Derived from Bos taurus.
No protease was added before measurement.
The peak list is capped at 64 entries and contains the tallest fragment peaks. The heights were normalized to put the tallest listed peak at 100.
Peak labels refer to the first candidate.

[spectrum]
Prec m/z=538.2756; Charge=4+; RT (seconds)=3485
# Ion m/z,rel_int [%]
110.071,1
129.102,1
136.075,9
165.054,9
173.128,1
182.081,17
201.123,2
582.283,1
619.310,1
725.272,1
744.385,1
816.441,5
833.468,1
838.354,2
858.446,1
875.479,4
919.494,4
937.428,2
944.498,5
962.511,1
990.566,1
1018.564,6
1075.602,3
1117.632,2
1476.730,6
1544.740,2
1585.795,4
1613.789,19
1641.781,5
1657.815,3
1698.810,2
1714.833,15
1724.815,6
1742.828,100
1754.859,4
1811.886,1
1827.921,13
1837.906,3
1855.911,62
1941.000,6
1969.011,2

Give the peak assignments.
182.08 is y1+ | 1837.91 is y15+ | 919.49 is b8+ | 1018.56 is b9+ | 1117.63 is b10+ | 1476.73 is b13+ | 1613.79 is b14+ | 1742.83 is b15+ | 1855.91 is b16+ | 619.31 is b16+++ | 1969.01 is b17+ | 1724.82 is b15-H2O+ | 990.57 is a9+ | 1585.80 is a14+ | 1714.83 is a15+ | 1827.92 is a16+ | 1941.00 is a17+ | 110.07 is H immonium | 136.08 is Y immonium

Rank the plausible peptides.
TPNDLKHLVVDEDHELIY (99%)

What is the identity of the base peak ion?
m/z 1742.828 is assigned as b15+, that is, the first 15 residues (TPNDLKHLVVDEDHE), charge 1+.

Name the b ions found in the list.
b8, b9, b10, b13, b14, b15, b16 and b17.